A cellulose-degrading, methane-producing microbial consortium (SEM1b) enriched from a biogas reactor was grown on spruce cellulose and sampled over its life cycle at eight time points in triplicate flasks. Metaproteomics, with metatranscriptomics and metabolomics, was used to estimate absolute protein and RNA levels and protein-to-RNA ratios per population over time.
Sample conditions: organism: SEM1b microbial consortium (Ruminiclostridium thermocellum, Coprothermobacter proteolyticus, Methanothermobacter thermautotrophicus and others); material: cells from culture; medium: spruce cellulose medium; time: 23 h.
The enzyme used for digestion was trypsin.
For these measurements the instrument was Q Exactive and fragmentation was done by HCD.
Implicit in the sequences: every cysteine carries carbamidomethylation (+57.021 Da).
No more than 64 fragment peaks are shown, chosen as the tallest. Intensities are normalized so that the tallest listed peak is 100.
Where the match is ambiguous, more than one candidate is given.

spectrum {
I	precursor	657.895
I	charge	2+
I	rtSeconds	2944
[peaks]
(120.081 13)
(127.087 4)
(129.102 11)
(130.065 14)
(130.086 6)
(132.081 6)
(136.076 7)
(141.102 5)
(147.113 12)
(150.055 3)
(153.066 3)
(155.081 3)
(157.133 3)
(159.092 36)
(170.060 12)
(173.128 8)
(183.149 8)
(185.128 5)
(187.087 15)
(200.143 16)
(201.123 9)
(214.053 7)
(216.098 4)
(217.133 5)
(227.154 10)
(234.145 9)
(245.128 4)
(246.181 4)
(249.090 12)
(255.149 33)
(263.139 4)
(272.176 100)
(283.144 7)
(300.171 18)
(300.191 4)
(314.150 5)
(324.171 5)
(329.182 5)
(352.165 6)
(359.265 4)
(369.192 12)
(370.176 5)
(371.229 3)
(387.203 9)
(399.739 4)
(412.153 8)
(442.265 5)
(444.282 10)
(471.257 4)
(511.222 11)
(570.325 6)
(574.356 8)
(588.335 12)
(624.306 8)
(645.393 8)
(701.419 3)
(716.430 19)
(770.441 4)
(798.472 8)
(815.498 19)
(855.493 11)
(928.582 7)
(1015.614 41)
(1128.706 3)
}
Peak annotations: 147.113 (y1) | 246.181 (y2) | 359.265 (y3) | 574.356 (y5) | 645.393 (y6) | 716.430 (y7) | 815.498 (y8) | 928.582 (y9) | 1015.614 (y10) | 1128.706 (y11) | 300.171 (b2) | 387.203 (b3) | 129.102 (y1-H2O) | 130.086 (y1-NH3) | 798.472 (y8-NH3) | 399.739 (y8-NH3++) | 369.192 (b3-H2O) | 272.176 (a2) | 173.128 (internal-IS-CO) | 201.123 (internal-IS) | 216.098 (internal-SQ) | 300.191 (internal-SIV) | 329.182 (internal-SQL) | 371.229 (internal-SIVA) | 159.092 (imm W)
Assignment: WISIVAASQLVK
P(correct): 99%
Mods: none
Theoretical neutral mass: 1313.7707 Da
Explained intensity: 54%
Backbone bonds with an ion: 10 of 11
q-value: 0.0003
Protein: Aminoglycoside phosphotransferase (Cthe_0424, A3DCI3)
Organism: Acetivibrio thermocellus